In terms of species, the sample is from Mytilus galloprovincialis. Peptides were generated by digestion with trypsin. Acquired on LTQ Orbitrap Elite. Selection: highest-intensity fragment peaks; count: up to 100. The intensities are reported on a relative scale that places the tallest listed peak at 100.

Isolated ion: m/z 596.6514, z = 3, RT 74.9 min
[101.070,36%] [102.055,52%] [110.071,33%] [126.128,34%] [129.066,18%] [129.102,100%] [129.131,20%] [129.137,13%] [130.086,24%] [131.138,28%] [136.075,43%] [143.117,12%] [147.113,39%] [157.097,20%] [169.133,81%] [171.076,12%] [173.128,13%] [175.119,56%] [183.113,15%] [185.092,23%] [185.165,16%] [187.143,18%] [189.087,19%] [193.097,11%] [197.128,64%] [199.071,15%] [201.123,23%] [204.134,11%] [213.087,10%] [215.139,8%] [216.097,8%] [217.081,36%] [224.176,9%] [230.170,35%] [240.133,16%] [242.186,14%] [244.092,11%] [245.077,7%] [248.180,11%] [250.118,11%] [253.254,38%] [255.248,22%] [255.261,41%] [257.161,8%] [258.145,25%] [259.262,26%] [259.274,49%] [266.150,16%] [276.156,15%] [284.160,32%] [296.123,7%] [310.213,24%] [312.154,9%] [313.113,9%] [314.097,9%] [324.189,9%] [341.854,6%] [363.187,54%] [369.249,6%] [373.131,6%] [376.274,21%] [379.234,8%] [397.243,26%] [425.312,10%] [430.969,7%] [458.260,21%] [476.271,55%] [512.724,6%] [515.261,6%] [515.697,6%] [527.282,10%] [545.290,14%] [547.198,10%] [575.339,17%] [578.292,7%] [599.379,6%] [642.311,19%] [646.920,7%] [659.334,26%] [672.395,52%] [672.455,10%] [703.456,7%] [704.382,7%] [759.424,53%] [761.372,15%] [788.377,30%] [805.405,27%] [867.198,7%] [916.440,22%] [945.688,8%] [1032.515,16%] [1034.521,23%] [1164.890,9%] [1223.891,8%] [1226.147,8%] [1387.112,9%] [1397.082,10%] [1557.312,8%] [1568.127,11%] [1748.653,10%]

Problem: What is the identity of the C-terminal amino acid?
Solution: K, that is, lysine.

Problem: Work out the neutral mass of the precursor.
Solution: Applying (m/z − 1.00728) × 3 yields 1786.932 Da.

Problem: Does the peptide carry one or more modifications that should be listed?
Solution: The answer is no.

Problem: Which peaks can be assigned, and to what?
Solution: 147.113 [y1], 276.156 [y2], 363.187 [y3], 476.271 [y4], 575.339 [y5], 672.395 [y6], 759.424 [y7], 242.186 [b2], 458.260 [b4], 545.290 [b5], 659.334 [b6], 788.377 [b7], 916.440 [b8], 515.261 [b9²⁺], 129.102 [y1-H2O], 130.086 [y1-NH3], 258.145 [y2-H2O], 224.176 [b2-H2O], 527.282 [b5-H2O], 642.311 [b6-NH3], 704.382 [b13-H2O²⁺], 266.150 [internal SPV-H2O], 284.160 [internal SPV], 310.213 [internal PVL], 397.243 [internal ISPV], 101.070 [Imm-Q], 102.055 [Imm-E]

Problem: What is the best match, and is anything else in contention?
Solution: KLSESNEQISPVLSEK
Reliability: 0.99

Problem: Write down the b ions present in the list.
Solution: b2, b4, b5, b6, b7, b8 and b9.